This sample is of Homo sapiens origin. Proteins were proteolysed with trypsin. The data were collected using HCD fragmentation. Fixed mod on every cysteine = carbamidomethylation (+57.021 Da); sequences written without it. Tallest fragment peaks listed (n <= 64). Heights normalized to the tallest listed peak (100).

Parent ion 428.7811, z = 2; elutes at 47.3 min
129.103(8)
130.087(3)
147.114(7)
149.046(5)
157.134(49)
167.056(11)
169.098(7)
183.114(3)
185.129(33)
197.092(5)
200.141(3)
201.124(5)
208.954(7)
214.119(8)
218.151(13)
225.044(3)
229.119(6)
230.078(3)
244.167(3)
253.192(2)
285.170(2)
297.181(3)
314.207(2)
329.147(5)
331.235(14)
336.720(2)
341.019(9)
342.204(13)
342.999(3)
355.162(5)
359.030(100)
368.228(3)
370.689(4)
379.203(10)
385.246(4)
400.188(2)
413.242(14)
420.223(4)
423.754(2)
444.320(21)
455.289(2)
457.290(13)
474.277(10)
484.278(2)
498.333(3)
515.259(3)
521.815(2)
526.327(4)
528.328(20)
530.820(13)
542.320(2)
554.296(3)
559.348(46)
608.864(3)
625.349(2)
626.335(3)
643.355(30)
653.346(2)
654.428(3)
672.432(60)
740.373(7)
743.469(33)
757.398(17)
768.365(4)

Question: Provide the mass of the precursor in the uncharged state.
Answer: From (m/z − 1.00728) × 2 we get 855.548 Da.

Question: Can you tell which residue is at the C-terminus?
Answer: K (lysine).

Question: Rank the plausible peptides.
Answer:
  LAIN[Deamidated]LLAK 99%

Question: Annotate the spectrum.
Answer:
129.103	y1-H2O
130.087	y1-NH3
147.114	y1
157.134	a2
185.129	b2
200.141	y2-H2O
201.124	y2-NH3
218.151	y2
229.119	int IN[Deamidated]
314.207	y3-NH3
331.235	y3
336.720	y6 2+
342.204	int IN[Deamidated]L
385.246	a4
413.242	b4
444.320	y4
455.289	int IN[Deamidated]LL
498.333	a5
526.327	b5
542.320	y5-NH3
559.348	y5
672.432	y6
743.469	y7

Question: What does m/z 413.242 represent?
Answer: m/z 413.242 is due to b4, that is, the first 4 residues (LAIN), charge 1+.

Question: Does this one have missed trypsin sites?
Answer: Missed cleavages: none.

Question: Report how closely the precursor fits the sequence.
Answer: Referenced to the computed m/z of 428.7788, the error is +5.5 ppm.

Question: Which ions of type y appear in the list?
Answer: y1, y2, y3, y4, y5, y6 and y7.